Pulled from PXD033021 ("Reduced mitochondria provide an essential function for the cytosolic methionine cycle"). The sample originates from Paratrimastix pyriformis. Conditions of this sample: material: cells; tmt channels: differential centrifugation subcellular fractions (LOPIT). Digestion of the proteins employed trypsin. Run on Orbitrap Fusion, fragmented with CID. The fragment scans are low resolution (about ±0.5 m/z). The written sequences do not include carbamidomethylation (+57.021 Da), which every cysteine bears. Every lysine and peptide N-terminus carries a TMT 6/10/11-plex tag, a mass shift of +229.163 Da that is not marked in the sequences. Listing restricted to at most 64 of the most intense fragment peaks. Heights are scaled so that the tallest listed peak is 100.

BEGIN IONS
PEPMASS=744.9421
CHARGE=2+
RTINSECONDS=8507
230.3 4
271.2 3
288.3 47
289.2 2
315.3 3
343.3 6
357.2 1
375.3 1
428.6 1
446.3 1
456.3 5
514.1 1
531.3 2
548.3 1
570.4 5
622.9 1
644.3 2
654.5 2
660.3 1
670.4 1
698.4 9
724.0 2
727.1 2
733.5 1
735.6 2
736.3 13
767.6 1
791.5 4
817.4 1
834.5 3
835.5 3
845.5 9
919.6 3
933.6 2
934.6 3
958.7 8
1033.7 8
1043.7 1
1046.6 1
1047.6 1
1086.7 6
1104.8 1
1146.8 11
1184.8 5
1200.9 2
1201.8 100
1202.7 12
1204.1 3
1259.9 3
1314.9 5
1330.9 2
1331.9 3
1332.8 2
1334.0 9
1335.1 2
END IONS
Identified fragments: {"1201.8": "b(8)", "288.3": "y(2)", "736.3": "p-H2O++", "1202.7": "b(8) isotope", "1146.8": "y(9)", "698.4": "b(4)", "845.5": "b(5)", "1033.7": "y(8)", "958.7": "b(6)", "343.3": "b(1)", "1086.7": "b(7)", "1314.9": "b(9)", "570.4": "b(3)", "456.3": "b(2)", "1184.8": "b(8)-NH3", "791.5": "y(6)", "271.2": "y(2)-NH3", "919.6": "y(7)", "315.3": "a(1)", "644.3": "y(5)"}
Likeliest peptide: LLNQFLQDIR - 99%
Formula: C65[13C]4H114N17[15N]O18 | Theoretical neutral mass: 1487.8663 Da | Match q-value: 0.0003 | Organism: Paratrimastix pyriformis